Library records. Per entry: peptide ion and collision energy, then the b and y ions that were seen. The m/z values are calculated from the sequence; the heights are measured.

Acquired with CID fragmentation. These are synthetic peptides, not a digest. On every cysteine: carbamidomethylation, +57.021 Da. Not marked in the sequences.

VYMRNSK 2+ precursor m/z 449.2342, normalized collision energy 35
m=147.113 h=77 y1
m=234.145 h=33 y2
m=263.139 h=213 b2
m=318.168 h=134 y5++
m=332.665 h=20 b5++
m=348.188 h=50 y3
m=376.181 h=49 b6++
m=394.180 h=52 b3
m=399.700 h=755 y6++
m=504.289 h=153 y4
m=550.281 h=86 b4
m=635.329 h=1000 y5
m=664.324 h=82 b5
m=751.356 h=249 b6
m=798.393 h=219 y6

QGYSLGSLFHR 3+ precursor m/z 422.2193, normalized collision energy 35
m=156.593 h=13 y2++
m=175.119 h=51 y1
m=186.087 h=9 b2
m=230.127 h=63 y3++
m=286.669 h=91 y4++
m=312.178 h=81 y2
m=330.185 h=60 y5++
m=349.151 h=9 b3
m=358.696 h=1000 y6++
m=415.238 h=201 y7++
m=436.183 h=3 b4
m=459.246 h=596 y3
m=540.285 h=77 y9++
m=545.769 h=24 b10++
m=549.267 h=5 b5
m=568.796 h=75 y10++
m=572.330 h=42 y4
m=606.288 h=5 b6
m=659.362 h=31 y5
m=693.320 h=11 b7
m=716.384 h=27 y6
m=806.404 h=4 b8
m=829.468 h=2 y7
m=916.500 h=1 y8

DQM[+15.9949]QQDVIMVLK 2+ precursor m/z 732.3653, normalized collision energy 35
m=244.093 h=79 b2
m=260.197 h=309 y2
m=359.265 h=204 y3
m=391.128 h=117 b3
m=409.246 h=5 y7++
m=473.276 h=13 y8++
m=490.306 h=652 y4
m=519.187 h=106 b4
m=537.305 h=14 y9++
m=603.390 h=459 y5
m=610.823 h=1000 y10++
m=647.245 h=144 b5
m=674.852 h=181 y11++
m=702.458 h=137 y6
m=762.272 h=63 b6
m=817.485 h=374 y7
m=861.341 h=181 b7
m=945.544 h=371 y8
m=974.425 h=351 b8
m=1073.602 h=449 y9
m=1105.465 h=218 b9
m=1204.534 h=548 b10
m=1220.638 h=265 y10
m=1317.618 h=177 b11

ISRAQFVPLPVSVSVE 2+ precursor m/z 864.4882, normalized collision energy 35
m=247.129 h=3 y2
m=334.161 h=29 y3
m=357.224 h=10 b3
m=428.262 h=12 b4
m=433.229 h=20 y4
m=450.259 h=2 b8++
m=520.261 h=43 y5
m=555.327 h=6 b10++
m=556.320 h=40 b5
m=604.861 h=18 b11++
m=619.330 h=18 y6
m=648.377 h=94 b12++
m=697.911 h=319 b13++
m=703.389 h=166 b6
m=716.383 h=514 y7
m=741.427 h=185 b14++
m=764.430 h=27 y14++
m=790.962 h=243 b15++
m=802.457 h=1000 b7
m=807.946 h=36 y15++
m=829.467 h=43 y8
m=899.510 h=20 b8
m=926.519 h=975 y9
m=1012.594 h=571 b9
m=1025.588 h=174 y10
m=1109.647 h=11 b10
m=1172.656 h=31 y11
m=1208.715 h=120 b11
m=1295.747 h=36 b12
m=1300.715 h=14 y12
m=1371.752 h=16 y13
m=1394.815 h=185 b13
m=1481.848 h=19 b14
m=1614.885 h=1 y15

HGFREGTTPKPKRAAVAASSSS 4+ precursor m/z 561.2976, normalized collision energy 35
m=193.082 h=32 y2
m=195.088 h=2 b2
m=209.771 h=1 b5+++
m=228.779 h=1 b6+++
m=249.632 h=1 b4++
m=262.461 h=5 b7+++
m=280.114 h=6 y3
m=296.144 h=1 b8+++
m=314.154 h=3 b5++
m=328.495 h=1 b9+++
m=342.156 h=1 b3
m=342.664 h=1 b6++
m=367.146 h=5 y4
m=371.193 h=1 b10+++
m=393.188 h=1 b7++
m=438.183 h=4 y5
m=443.712 h=5 b8++
m=446.242 h=4 b12+++
m=452.925 h=1 y14+++
m=509.220 h=199 y6
m=517.783 h=8 y11++
m=520.290 h=8 y16+++
m=521.955 h=33 b14+++
m=539.297 h=17 y17+++
m=545.634 h=35 b15+++
m=566.309 h=1 y12++
m=578.657 h=30 b16+++
m=602.336 h=55 b17+++
m=604.812 h=1 b11++
m=608.289 h=3 y7
m=626.015 h=260 b18+++
m=634.345 h=10 y19+++
m=668.860 h=39 b12++
m=684.321 h=1000 b6
m=702.375 h=41 y21+++
m=713.047 h=18 b21+++
m=729.407 h=1 y15++
m=746.910 h=2 b13++
m=779.931 h=2 y16++
m=782.429 h=1 b14++
m=785.369 h=1 b7
m=808.442 h=1 y17++
m=817.947 h=1 b15++
m=867.482 h=1 b16++
m=886.417 h=5 b8
m=906.464 h=2 y10
m=938.519 h=2 b18++
m=982.035 h=1 b19++
m=1025.551 h=1 b20++
m=1111.564 h=1 b10
m=1131.612 h=1 y12
m=1336.712 h=1 b12

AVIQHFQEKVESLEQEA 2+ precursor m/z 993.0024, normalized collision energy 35
m=284.197 h=6 b3
m=347.156 h=44 y3
m=412.255 h=16 b4
m=476.199 h=46 y4
m=477.246 h=10 b8++
m=541.293 h=23 b9++
m=549.314 h=120 b5
m=589.283 h=38 y5
m=590.827 h=17 b10++
m=645.315 h=8 y11++
m=655.349 h=69 b11++
m=676.315 h=83 y6
m=696.383 h=225 b6
m=718.849 h=16 y12++
m=755.407 h=55 b13++
m=787.378 h=142 y13++
m=805.357 h=96 y7
m=819.928 h=227 b14++
m=824.441 h=266 b7
m=851.408 h=52 y14++
m=883.957 h=590 b15++
m=904.426 h=112 y8
m=907.950 h=199 y15++
m=948.479 h=1000 b16++
m=953.484 h=436 b8
m=957.484 h=44 y16++
m=1032.521 h=184 y9
m=1081.579 h=226 b9
m=1161.563 h=122 y10
m=1180.647 h=233 b10
m=1289.622 h=83 y11
m=1309.690 h=559 b11
m=1396.722 h=143 b12
m=1436.690 h=198 y12
m=1509.806 h=425 b13
m=1573.749 h=121 y13
m=1638.849 h=316 b14
m=1701.808 h=15 y14
m=1766.907 h=5 b15
m=1814.892 h=4 y15

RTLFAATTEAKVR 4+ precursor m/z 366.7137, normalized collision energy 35
m=158.445 h=18 y4+++
m=175.119 h=55 y1
m=186.124 h=13 b3++
m=201.459 h=69 y5+++
m=235.141 h=9 y6+++
m=237.163 h=94 y4++
m=258.156 h=49 b2
m=259.658 h=284 b4++
m=274.187 h=243 y2
m=292.503 h=345 y8+++
m=295.176 h=354 b5++
m=301.685 h=35 y5++
m=316.182 h=479 y9+++
m=330.695 h=227 b6++
m=352.208 h=169 y6++
m=371.240 h=625 b3
m=381.219 h=47 b7++
m=402.282 h=14 y3
m=402.732 h=483 y7++
m=402.900 h=483 y11+++
m=430.579 h=71 b12+++
m=431.743 h=19 b8++
m=436.582 h=110 y12+++
m=438.251 h=1000 y8++
m=473.769 h=883 y9++
m=518.309 h=476 b4
m=547.304 h=94 y10++
m=589.346 h=164 b5
m=595.830 h=11 b11++
m=602.362 h=25 y5
m=645.364 h=5 b12++
m=654.370 h=3 y12++
m=660.383 h=30 b6
m=703.410 h=2 y6
m=761.430 h=1 b7
m=804.457 h=1 y7

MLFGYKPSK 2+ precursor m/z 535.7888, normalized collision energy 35
m=230.150 h=1 y4++
m=234.145 h=12 y2
m=245.132 h=214 b2
m=311.682 h=4 y5++
m=331.198 h=101 y3
m=340.192 h=12 y6++
m=392.200 h=76 b3
m=413.727 h=814 y7++
m=419.220 h=1 b7++
m=449.222 h=21 b4
m=459.293 h=65 y4
m=470.269 h=138 y8++
m=612.285 h=54 b5
m=622.356 h=91 y5
m=679.377 h=406 y6
m=740.380 h=27 b6
m=826.446 h=1000 y7
m=837.433 h=8 b7
m=924.465 h=38 b8
m=939.530 h=68 y8

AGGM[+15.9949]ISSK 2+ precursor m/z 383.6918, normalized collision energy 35
m=129.066 h=107 b2
m=147.113 h=25 y1
m=186.087 h=42 b3
m=234.145 h=636 y2
m=291.152 h=3 y5++
m=319.663 h=23 y6++
m=321.177 h=1 y3
m=348.173 h=13 y7++
m=434.261 h=6 y4
m=446.207 h=3 b5
m=533.239 h=1000 b6
m=581.296 h=86 y5
m=620.271 h=40 b7
m=638.318 h=28 y6

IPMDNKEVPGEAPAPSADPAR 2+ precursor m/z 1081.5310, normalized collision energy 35
m=342.185 h=2 b3
m=343.209 h=155 y3
m=457.212 h=12 b4
m=458.236 h=24 y4
m=529.273 h=7 y5
m=541.267 h=5 y11++
m=541.271 h=5 b10++
m=571.254 h=21 b5
m=616.305 h=9 y6
m=618.304 h=7 y13++
m=667.839 h=1 y14++
m=689.837 h=6 b13++
m=699.349 h=77 b6
m=713.358 h=78 y7
m=725.356 h=3 b14++
m=784.395 h=15 y8
m=796.407 h=18 y16++
m=817.398 h=4 b16++
m=828.392 h=44 b7
m=853.429 h=152 y17++
m=881.448 h=194 y9
m=910.430 h=103 b18++
m=927.460 h=536 b8
m=952.485 h=186 y10
m=958.957 h=6 b19++
m=976.463 h=62 y19++
m=994.475 h=3 b20++
m=1024.513 h=38 b9
m=1138.549 h=27 y12
m=1210.577 h=96 b11
m=1235.601 h=1000 y13
m=1281.614 h=81 b12
m=1334.670 h=157 y14
m=1378.667 h=3 b13
m=1449.704 h=40 b14
m=1463.713 h=100 y15
m=1546.757 h=1 b15
m=1591.807 h=14 y16
m=1633.789 h=6 b16
m=1704.826 h=10 b17
m=1705.850 h=29 y17
m=1819.853 h=192 b18
m=1820.877 h=241 y18
m=1916.906 h=1 b19
m=1951.918 h=7 y19
m=1987.943 h=4 b20

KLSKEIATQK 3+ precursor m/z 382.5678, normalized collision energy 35
m=147.113 h=73 y1
m=224.132 h=32 y4++
m=229.160 h=39 b4++
m=242.186 h=16 b2
m=275.171 h=45 y2
m=280.674 h=75 y5++
m=293.682 h=75 b5++
m=329.218 h=82 b3
m=345.195 h=23 y6++
m=350.224 h=180 b6++
m=385.742 h=14 b7++
m=409.243 h=52 y7++
m=436.266 h=43 b8++
m=447.256 h=373 y4
m=452.759 h=383 y8++
m=457.313 h=205 b4
m=500.295 h=242 b9++
m=509.301 h=1000 y9++
m=560.340 h=126 y5
m=586.356 h=23 b5
m=689.383 h=44 y6
m=770.477 h=5 b7
m=817.478 h=4 y7
m=871.525 h=21 b8

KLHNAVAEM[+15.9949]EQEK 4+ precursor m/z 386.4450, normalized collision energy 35
m=138.581 h=1 y2++
m=147.113 h=56 y1
m=165.101 h=1 b4+++
m=190.126 h=6 b3++
m=202.611 h=7 y3++
m=242.186 h=6 b2
m=247.148 h=8 b4++
m=267.132 h=8 y4++
m=276.155 h=105 y2
m=282.666 h=44 b5++
m=288.496 h=25 b8+++
m=332.200 h=338 b6++
m=337.508 h=1000 b9+++
m=340.650 h=148 y5++
m=367.719 h=264 b7++
m=379.245 h=34 b3
m=380.522 h=518 b10+++
m=404.214 h=234 y3
m=405.171 h=45 y6++
m=423.208 h=114 b11+++
m=432.240 h=554 b8++
m=466.222 h=165 b12+++
m=472.226 h=62 y12+++
m=490.224 h=18 y8++
m=493.288 h=9 b4
m=505.758 h=306 b9++
m=533.257 h=369 y4
m=564.325 h=4 b5
m=570.279 h=73 b10++
m=634.309 h=26 b11++
m=663.394 h=19 b6
m=680.292 h=21 y5
m=734.431 h=3 b7
m=809.335 h=3 y6
m=863.473 h=2 b8